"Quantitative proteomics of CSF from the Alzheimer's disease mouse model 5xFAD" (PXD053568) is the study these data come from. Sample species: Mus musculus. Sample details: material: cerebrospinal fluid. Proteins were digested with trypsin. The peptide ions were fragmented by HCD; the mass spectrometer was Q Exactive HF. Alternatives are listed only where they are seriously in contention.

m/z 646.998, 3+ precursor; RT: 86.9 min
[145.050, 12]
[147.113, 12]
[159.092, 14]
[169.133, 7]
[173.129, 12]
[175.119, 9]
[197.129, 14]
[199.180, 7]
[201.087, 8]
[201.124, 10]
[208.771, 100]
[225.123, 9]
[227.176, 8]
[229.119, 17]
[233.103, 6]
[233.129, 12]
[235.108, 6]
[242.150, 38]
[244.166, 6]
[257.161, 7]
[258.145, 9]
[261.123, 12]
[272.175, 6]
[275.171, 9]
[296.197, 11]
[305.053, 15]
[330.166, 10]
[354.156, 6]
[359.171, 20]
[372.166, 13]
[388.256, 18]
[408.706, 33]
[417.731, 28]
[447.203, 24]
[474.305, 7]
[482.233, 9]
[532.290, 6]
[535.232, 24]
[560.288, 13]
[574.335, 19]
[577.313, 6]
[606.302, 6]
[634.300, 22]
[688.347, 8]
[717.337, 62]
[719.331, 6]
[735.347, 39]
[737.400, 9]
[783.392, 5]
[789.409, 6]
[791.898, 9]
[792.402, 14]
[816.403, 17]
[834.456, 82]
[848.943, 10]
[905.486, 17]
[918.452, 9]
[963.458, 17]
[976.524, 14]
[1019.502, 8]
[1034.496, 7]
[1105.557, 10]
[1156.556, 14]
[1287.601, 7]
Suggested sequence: HAYYVTVEAAPYWLQK (0.99)
Chemical formula: C94H131N21O24 | Calculated mass: 1937.9676 Da | Intensity explained: 68% | Bond coverage: 12 of 15 | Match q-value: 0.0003 | Residues the ladder does not order: H1-Y3, V7-E8
Peak annotations:
147.113	y(1)
275.171	y(2)
388.256	y(3)
574.335	y(4)
737.400	y(5)
834.456	y(6)
417.731	y(6) 2+
905.486	y(7)
976.524	y(8)
372.166	b(3)
535.232	b(4)
634.300	b(5)
735.347	b(6)
963.458	b(8)
482.233	b(8) 2+
1034.496	b(9)
257.161	y(2)-H2O
258.145	y(2)-NH3
354.156	b(3)-H2O
717.337	b(6)-H2O
359.171	b(6)-H2O 2+
816.403	b(7)-H2O
408.706	b(7)-H2O 2+
606.302	a(5)
173.129	internal-VT-CO
201.087	internal-EA
201.124	internal-VT
229.119	internal-VE
233.129	internal-PY-CO
235.108	internal-AY
242.150	internal-LQ
261.123	internal-PY
330.166	internal-TVE
447.203	internal-PYW
560.288	internal-PYWL
688.347	internal-PYWLQ
159.092	imm(W)